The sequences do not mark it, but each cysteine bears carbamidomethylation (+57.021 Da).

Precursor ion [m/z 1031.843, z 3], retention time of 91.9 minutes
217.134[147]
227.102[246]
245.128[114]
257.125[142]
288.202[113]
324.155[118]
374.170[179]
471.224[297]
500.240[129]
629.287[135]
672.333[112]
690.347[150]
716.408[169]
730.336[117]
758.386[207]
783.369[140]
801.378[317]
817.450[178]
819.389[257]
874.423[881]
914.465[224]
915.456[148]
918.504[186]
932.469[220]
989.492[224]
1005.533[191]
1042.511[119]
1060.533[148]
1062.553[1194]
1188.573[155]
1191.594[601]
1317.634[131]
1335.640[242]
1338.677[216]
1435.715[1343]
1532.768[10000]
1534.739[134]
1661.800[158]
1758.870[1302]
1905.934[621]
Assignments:
mz,ion
217.134,int FP-CO
227.102,int PE
245.128,int FP
257.125,int GAQ
288.202,y2
324.155,int PEP
374.170,int FPE
471.224,int FPEP
500.240,b4
629.287,b5-H2O
716.408,y6
730.336,b6-H2O
758.386,y14-NH3²⁺
801.378,b7-H2O
817.450,y7
819.389,b7
914.465,b8-H2O
915.456,b8-NH3
918.504,y8
932.469,b8
989.492,b9
1005.533,y9
1042.511,b10-H2O
1060.533,b10
1062.553,y10
1188.573,b11
1191.594,y11
1317.634,b12-H2O
1335.640,b12
1338.677,y12
1435.715,y13
1532.768,y14
1661.800,y15
1758.870,y16
1905.934,y17
Plausible peptides: {"ELEQFTALGAQFPEPPFEGSTTNQSVLR": "99%"}
Backbone bonds with an ion: 18 of 27
Organism: Sordaria macrospora
Order not fixed by the main ion series: E1-Q4, F5-A7, N23-V26, L27-R28

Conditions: Material from Sordaria macrospora was analysed. Recorded for this sample: strain: R19027 (wild type); genotype: wild type; genome: PRJNA391581; material: mycelium; time: 7 days; medium: BMM liquid medium; method: trypsin digestion, pH 8. Proteolysis was carried out with trypsin.